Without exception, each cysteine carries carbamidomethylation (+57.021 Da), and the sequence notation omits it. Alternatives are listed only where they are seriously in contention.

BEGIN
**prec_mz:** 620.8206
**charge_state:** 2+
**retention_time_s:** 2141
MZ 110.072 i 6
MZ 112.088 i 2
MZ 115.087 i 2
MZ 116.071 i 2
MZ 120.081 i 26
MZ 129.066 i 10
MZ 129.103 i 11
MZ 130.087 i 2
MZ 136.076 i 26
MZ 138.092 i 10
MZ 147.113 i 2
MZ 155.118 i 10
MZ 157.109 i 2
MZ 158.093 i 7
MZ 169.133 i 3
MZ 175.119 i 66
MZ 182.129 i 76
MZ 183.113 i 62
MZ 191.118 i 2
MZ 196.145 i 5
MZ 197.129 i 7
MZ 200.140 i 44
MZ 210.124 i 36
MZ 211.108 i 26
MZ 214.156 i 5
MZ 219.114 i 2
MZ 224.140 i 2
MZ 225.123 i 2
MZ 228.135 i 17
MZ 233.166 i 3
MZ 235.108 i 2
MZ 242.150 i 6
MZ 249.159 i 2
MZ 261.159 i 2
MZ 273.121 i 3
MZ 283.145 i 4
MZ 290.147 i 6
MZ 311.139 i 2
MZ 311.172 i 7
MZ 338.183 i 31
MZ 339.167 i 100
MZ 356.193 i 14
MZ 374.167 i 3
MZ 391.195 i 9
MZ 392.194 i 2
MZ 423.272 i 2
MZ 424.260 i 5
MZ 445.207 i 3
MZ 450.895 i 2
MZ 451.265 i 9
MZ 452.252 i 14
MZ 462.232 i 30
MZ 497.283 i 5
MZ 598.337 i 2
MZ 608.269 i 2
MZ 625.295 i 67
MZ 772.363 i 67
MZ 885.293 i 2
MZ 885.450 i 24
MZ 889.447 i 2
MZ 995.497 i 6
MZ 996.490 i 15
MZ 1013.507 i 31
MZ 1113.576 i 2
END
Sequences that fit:
1. QVQLFYATDR, almost certain
PTMs: none
Chemical formula: C56H85N15O17
Monoisotopic mass: 1239.6248 Da
Explained intensity: 74%
Bond coverage: 8 of 9
Protein match: ATP synthase mitochondrial F1 complex assembly factor 1 (ATPAF1, Q5TC12)
Protein positions: 275-284
Species: Homo sapiens
Assigned peaks: imm R-NH3 112.088; imm F 120.081; imm Y 136.076; y1-H2O 157.109; y1-NH3 158.093; y1 175.119; a2 200.140; b2-H2O 210.124; b2-NH3 211.108; int. QL-CO 214.156; b2 228.135; int. LF-CO 233.166; int. YA 235.108; int. QL 242.150; int. LF 261.159; y2-NH3 273.121; int. FY-CO 283.145; y2 290.147; int. FY 311.139; b3-H2O 338.183; b3-NH3 339.167; b3 356.193; y3-NH3 374.167; y3 391.195; y4-NH3 445.207; b4-H2O 451.265; b4-NH3 452.252; y4 462.232; b5-H2O 598.337; y5-NH3 608.269; y5 625.295; y6 772.363; y7 885.450; y8-H2O 995.497; y8-NH3 996.490; y8 1013.507

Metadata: Derived from Homo sapiens. Ions fragmented via HCD.